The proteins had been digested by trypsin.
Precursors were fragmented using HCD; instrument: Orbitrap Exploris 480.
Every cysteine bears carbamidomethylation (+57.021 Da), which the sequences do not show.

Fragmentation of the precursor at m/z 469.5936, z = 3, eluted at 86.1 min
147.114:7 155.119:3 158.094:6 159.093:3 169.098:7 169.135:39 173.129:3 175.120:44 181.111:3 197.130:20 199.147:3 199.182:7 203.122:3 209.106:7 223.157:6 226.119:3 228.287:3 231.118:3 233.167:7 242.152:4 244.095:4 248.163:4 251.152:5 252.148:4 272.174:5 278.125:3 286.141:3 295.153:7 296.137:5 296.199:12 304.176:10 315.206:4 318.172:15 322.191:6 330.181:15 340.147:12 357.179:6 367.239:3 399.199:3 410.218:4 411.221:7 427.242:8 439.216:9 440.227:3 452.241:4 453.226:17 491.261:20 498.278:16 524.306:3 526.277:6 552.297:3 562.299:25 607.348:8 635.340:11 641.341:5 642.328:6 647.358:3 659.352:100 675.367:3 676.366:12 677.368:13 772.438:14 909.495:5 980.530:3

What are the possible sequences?
1) PVVMAHLPAGTSAR, 99%

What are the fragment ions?
175.12 y1
491.26 y5
562.30 y6
659.35 y7
330.18 y7++
772.44 y8
909.50 y9
980.53 y10
197.13 b2
296.20 b3
427.24 b4
498.28 b5
635.34 b6
318.17 b6++
158.09 y1-NH3
641.34 y7-H2O
642.33 y7-NH3
169.14 a2
169.10 internal-PA
181.11 internal-AH-CO
199.15 internal-VV
203.12 internal-VM-CO
209.11 internal-AH
223.16 internal-HL-CO
226.12 internal-PAG
231.12 internal-VM
251.15 internal-HL
322.19 internal-AHL
340.15 internal-MAH
439.22 internal-VMAH